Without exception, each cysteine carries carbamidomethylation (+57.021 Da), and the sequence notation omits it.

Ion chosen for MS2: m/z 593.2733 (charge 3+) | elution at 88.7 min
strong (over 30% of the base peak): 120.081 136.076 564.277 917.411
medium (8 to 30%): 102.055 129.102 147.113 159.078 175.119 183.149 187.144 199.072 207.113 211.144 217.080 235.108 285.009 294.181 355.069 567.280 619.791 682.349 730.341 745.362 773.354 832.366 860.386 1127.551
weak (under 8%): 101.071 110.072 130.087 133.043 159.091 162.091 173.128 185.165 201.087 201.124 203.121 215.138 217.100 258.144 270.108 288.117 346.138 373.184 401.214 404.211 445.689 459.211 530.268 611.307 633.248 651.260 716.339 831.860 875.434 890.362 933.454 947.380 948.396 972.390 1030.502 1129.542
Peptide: FSESAEPLGN(deam)GEQHFK
Match confidence: high
Mods: deamidation on N10
Molecular formula: C78H112N20O28
Calculated mass: 1776.7955 Da
Mass error: +1.4 ppm
Species: Homo sapiens
Order not shown by the fragments: F1-S2, E3-E6, G11-H14
Labelled peaks: [(101.071, "Imm-Q"), (102.055, "Imm-E"), (110.072, "Imm-H"), (120.081, "Imm-F"), (129.102, "y1-H2O"), (130.087, "y1-NH3"), (147.113, "y1"), (159.078, "int(SA)"), (183.149, "int(PL-CO)"), (199.072, "int(SE-H2O)"), (201.087, "int(AE)"), (207.113, "a2"), (211.144, "int(PL)"), (217.080, "int(SE)"), (217.100, "b2-H2O"), (235.108, "b2"), (270.108, "int(ESA-H2O)"), (288.117, "int(ESA)"), (294.181, "y2"), (346.138, "b3-H2O"), (373.184, "y6²⁺"), (459.211, "y8²⁺"), (564.277, "y10²⁺"), (619.791, "y11-H2O²⁺"), (633.248, "b6-H2O"), (651.260, "b6"), (745.362, "y6"), (860.386, "y7"), (917.411, "y8"), (1030.502, "y9"), (1127.551, "y10")]

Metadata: Source organism: Homo sapiens. Sample details: material: colorectal tissue, microdissected cells (FFPE); clinical group: adenoma. Protein digestion was performed with trypsin. Fragmentation type: HCD.